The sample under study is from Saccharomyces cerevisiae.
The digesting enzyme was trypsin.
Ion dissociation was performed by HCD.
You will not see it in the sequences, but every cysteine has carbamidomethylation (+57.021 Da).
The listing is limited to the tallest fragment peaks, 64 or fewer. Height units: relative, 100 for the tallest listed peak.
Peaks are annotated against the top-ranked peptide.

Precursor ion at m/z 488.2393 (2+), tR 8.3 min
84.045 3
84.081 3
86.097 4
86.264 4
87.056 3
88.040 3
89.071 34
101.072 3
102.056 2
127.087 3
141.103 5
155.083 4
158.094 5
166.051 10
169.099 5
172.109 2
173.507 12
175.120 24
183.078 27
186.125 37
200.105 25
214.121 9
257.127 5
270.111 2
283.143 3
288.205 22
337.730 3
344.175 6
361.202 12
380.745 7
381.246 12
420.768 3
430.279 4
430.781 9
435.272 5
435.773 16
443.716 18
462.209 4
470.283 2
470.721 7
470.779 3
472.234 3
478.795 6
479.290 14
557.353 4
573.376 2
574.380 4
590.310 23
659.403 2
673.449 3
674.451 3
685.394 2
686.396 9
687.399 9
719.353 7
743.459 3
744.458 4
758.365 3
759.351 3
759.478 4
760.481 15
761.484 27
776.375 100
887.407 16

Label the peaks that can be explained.
m/z 84.045: Imm-E-H2O
m/z 101.072: Imm-Q
m/z 102.056: Imm-E
m/z 158.094: y(1)-NH3+
m/z 172.109: a(2)+
m/z 175.120: y(1)+
m/z 183.078: b(2)-NH3+
m/z 200.105: b(2)+
m/z 257.127: b(3)+
m/z 344.175: y(2)-NH3+
m/z 361.202: y(2)+
m/z 443.716: y(7)-H2O++
m/z 472.234: y(3)-NH3+
m/z 590.310: y(4)+
m/z 719.353: y(5)+
m/z 758.365: y(6)-H2O+
m/z 759.351: y(6)-NH3+
m/z 776.375: y(6)+
m/z 887.407: y(7)-NH3+

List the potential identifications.
1. AQGETQWR (99%)

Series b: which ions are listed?
b2 and b3.

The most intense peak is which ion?
Ion: y(6)+. m/z: 776.375. Corresponds to the last 6 residues (GETQWR), charge 1+.

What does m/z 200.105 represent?
The identity of the m/z 200.105 peak is b(2)+: the first 2 residues (AQ), charge 1+.

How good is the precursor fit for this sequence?
+7.2 ppm, based on a calculated m/z of 488.2358.